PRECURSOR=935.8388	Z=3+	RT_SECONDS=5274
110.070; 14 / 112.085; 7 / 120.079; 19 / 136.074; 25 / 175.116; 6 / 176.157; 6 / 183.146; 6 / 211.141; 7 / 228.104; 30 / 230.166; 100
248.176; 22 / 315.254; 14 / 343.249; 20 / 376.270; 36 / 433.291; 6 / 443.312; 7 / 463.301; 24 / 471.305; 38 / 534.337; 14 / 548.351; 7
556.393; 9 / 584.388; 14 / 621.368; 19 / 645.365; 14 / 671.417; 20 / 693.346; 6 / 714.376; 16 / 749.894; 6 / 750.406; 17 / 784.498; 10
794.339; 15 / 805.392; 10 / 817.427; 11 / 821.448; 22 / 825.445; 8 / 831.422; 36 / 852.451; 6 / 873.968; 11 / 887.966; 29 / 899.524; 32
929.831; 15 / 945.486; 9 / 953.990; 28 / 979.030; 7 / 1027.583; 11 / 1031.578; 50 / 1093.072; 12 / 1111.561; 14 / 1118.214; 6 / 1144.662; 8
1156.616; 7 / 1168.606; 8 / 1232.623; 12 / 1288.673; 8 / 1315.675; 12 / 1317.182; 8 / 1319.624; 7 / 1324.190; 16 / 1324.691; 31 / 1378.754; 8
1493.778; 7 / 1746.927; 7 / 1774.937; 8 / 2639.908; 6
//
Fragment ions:
376.270  y(1) +K(+229.16)
463.301  y(2) +S
534.337  y(3) +A
621.368  y(4) +S
750.406  y(5) +E
821.448  y(6) +A
1031.578  y(8) +PL
1144.662  y(9) +L
1378.754  y(11) +AY
1493.778  y(12) +D
825.445  y(13)(2+) +R
953.990  y(15)(2+) +QE
1111.561  y(18)(2+) +SLD
343.249  b(1) +(+229.16)-L
471.305  b(2) +Q
584.388  b(3) +I
671.417  b(4) +S
784.498  b(5) +L
899.524  b(6) +D
1027.583  b(7) +Q
1156.616  b(8) +E
714.376  b(10)(2+) +RD
749.894  b(11)(2+) +A
831.422  b(12)(2+) +Y
1774.937  b(13) +L
887.966  b(13)(2+)
1093.072  b(17)(2+)
645.365  y(10)-H2O(2+)
945.486  y(15)-NH3(2+)
315.254  a(1)
443.312  a(2)
556.393  a(3)
1746.927  a(13)
929.831  prec-H2O(3+)
183.146  int LP-CO
211.141  int LP
112.085  R-NH3 immonium
136.074  Y immonium
230.166  intact tag
Likeliest peptide: (+229.16)-LQISLDQERDAYLPLAESASK(+229.16)
Match confidence: 99%
Mods: a TMT 6/10/11-plex tag on the N-terminus and a TMT 6/10/11-plex tag on K21; Formula: C118[13C]8H207N29[15N]2O40; Calculated monoisotopic mass: 2804.5326 Da; Precursor mass error: -13.5 ppm; Explained intensity: 72%; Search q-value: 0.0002; Protein match: Cytoplasmic dynein 2 heavy chain 1 (Dync2h1, Q45VK7); Protein's organism: Mus musculus; Precursor neutral mass: 2804.495 Da; Residues the ladder does not order: P14-L15

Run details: Organism: Mus musculus. Experimental condition: run type: fraction series; material: striatum; mixed conditions: vehicle + L-dopa and sitagliptin + L-dopa; fraction: fraction 03. Digestion: trypsin. The spectra come from Orbitrap Exploris 240, and fragmentation was by HCD.